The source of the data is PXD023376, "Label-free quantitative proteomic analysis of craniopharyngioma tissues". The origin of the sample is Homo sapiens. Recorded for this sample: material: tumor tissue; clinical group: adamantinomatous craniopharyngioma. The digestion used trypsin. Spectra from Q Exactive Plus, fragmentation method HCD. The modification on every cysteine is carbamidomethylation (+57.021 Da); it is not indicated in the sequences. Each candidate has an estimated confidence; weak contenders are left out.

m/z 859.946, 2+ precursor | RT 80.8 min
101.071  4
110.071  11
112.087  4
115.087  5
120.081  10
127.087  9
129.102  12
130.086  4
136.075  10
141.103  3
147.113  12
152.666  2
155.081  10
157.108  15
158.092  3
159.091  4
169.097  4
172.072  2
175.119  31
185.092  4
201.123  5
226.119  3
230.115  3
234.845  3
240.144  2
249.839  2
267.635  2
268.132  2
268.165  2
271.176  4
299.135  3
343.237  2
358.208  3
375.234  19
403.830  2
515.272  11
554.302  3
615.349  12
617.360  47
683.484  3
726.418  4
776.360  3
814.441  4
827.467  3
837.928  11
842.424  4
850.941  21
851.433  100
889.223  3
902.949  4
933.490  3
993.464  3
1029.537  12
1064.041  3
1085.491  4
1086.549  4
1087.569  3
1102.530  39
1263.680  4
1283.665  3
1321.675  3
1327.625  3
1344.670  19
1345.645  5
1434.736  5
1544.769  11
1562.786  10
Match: RQLQSLTCDLESLR (0.99)
Modifications: only the fixed ones | Share of listed intensity explained: 56% | From protein: Glial fibrillary acidic protein (GFAP, P14136) | Taxon: Homo sapiens | Measured neutral mass: 1717.877 Da | Residues whose order the peaks leave open: Q2-L6, C8-D9, L10-E11, S12-L13
Explained peaks: 851.433 = p-NH3++, 617.360 = y5, 1102.530 = b9, 175.119 = y1, 850.941 = p-H2O++, 375.234 = y3, 157.108 = y1-H2O, 1544.769 = b13, 1562.786 = y13, 201.123 = int. SL, 726.418 = b6, 112.087 = R-NH3 immonium, 101.071 = Q immonium, 271.176 = y2-NH3, 358.208 = y3-NH3, 158.092 = y1-NH3, 993.464 = y8, 1327.625 = b11-NH3, 827.467 = b7